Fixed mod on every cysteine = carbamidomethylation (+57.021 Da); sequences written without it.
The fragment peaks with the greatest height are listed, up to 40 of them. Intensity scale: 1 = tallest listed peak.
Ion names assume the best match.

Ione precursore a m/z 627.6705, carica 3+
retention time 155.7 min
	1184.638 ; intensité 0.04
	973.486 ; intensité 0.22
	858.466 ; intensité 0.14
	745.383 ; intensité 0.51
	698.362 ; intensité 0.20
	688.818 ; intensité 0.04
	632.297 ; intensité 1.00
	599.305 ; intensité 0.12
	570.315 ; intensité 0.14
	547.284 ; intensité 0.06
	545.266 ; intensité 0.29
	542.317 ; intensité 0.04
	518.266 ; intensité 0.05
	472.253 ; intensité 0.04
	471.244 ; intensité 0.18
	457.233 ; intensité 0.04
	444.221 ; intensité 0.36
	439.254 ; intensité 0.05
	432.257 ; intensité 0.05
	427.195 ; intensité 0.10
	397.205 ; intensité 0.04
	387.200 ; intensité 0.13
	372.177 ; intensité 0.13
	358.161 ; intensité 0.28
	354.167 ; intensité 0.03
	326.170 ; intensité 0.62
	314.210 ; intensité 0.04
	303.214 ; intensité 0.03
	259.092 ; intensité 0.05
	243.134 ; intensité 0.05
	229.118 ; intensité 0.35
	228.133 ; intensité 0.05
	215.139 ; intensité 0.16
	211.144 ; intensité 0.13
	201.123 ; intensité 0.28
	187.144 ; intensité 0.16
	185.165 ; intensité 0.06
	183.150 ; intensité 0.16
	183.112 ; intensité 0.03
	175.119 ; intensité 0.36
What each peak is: 175.119 (y1 +R), 387.200 (y3 +PD), 444.221 (y4 +G), 545.266 (y5 +T), 632.297 (y6 +S), 745.383 (y7 +I), 858.466 (y8 +I), 973.486 (y9 +D), 229.118 (b2 +VE), 358.161 (b3 +E), 471.244 (b4 +L), 570.315 (b5 +V), 698.362 (b7 +GA), 427.195 (y4-17), 201.123 (a2), 542.317 (a5), 183.150 (internal-PI-28), 211.144 (internal-PI), 215.139 (internal-EL-28), 228.133 (internal-VGA), 243.134 (internal-EL), 259.092 (internal-EE), 326.170 (internal-PID), 354.167 (internal-EEL-18), 372.177 (internal-EEL), 397.205 (internal-APID), 439.254 (internal-PIDI)
Shortlist: {"VEELVGAPIDIISTGPDR": "99%"}
Mods: none
Mass error: +0.3 ppm
Share of listed intensity explained: 89%
Backbone bonds with an ion: 13 of 17
Measured neutral mass: 1879.990 Da
Order taken from the database: V1-E2, G6-A7, P8-I9, P16-D17

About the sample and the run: The origin of the sample is Pseudomonas aeruginosa PAO1. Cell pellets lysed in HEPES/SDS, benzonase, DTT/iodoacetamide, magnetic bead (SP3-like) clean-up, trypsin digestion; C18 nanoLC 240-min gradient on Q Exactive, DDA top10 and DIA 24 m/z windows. Sample conditions: material: cells; medium: M9 minimal medium; time: 16 h (mid-log phase). The sample was digested using trypsin. The measurements were made on Q Exactive.